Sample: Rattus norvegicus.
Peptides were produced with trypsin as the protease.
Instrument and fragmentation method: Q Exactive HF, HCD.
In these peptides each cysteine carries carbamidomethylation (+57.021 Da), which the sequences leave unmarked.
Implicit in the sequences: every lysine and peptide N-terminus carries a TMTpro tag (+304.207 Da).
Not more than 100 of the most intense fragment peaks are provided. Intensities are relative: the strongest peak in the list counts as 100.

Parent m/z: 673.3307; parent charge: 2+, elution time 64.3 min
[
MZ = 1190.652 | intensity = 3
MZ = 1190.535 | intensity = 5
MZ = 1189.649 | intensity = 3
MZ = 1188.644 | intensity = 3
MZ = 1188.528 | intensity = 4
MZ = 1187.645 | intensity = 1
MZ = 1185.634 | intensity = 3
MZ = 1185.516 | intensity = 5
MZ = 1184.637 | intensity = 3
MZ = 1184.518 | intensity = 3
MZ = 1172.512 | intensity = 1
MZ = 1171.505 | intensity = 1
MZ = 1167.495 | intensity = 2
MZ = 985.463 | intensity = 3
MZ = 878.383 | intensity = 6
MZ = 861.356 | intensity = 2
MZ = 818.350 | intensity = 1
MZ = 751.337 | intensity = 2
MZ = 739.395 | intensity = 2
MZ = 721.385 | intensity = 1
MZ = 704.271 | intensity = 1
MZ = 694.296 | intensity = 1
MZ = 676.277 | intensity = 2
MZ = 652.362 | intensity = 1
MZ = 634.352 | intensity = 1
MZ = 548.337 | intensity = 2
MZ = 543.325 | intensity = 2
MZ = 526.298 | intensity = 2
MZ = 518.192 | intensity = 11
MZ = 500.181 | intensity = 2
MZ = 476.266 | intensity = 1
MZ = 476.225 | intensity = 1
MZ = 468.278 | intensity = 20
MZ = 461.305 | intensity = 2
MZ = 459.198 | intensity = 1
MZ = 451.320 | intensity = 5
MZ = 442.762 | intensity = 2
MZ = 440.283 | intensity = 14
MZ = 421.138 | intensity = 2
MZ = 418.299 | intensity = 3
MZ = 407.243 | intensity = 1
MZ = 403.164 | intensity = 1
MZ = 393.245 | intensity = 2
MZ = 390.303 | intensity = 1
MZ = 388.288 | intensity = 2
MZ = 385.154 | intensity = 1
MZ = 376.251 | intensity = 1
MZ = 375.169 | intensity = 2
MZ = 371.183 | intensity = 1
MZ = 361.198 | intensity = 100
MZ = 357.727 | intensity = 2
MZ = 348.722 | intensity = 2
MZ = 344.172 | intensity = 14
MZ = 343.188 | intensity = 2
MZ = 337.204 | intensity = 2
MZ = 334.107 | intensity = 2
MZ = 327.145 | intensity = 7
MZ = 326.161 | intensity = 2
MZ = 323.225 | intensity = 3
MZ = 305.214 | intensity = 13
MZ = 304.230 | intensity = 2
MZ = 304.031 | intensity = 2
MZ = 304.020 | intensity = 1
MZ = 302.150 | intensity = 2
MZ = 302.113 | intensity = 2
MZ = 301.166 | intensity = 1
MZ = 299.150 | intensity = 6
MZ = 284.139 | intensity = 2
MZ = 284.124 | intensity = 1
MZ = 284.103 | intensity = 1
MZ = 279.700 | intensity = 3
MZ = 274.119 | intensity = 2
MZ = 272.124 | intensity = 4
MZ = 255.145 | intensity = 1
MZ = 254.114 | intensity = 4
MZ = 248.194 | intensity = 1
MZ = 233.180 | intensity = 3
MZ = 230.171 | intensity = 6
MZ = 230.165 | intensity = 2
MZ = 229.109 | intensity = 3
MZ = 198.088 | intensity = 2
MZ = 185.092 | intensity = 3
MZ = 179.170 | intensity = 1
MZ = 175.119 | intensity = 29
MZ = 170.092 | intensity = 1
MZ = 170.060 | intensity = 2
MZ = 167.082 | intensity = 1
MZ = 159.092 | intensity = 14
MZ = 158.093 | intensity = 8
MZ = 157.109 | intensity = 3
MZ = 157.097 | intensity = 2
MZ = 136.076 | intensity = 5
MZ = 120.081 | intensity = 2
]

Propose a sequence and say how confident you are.
YPSSMDWR
Match probability: 99%

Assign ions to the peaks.
Y immonium at 136.076, internal PS-CO at 157.097, y1-H2O at 157.109, y1-NH3 at 158.093, W immonium at 159.092, internal PS-H2O at 167.082, y1 at 175.119, internal PS at 185.092, internal PSS-H2O at 254.114, internal PSS at 272.124, internal DW-CO at 274.119, internal DW at 302.113, intact tag at 305.214, internal SMD at 334.107, y2-H2O at 343.188, y2-NH3 at 344.172, y2 at 361.198, internal PSSM at 403.164, internal SSMD at 421.138, a1 at 440.283, y3-NH3 at 459.198, b1 at 468.278, y3 at 476.225, internal PSSMD at 518.192, b3-H2O at 634.352, b3 at 652.362, y5 at 694.296, internal PSSMDW at 704.271, b4-H2O at 721.385, b4 at 739.395, y7-NH3 at 861.356, y7 at 878.383, b6 at 985.463

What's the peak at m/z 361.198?
The ion observed at m/z 361.198 is y2. It represents the last 2 residues (WR), charge 1+.

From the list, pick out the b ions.
b1, b3, b4 and b6.

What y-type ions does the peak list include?
y1, y2, y3, y5 and y7.

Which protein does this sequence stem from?
Pro-cathepsin H (Ctsh, P00786), residues 114 to 121.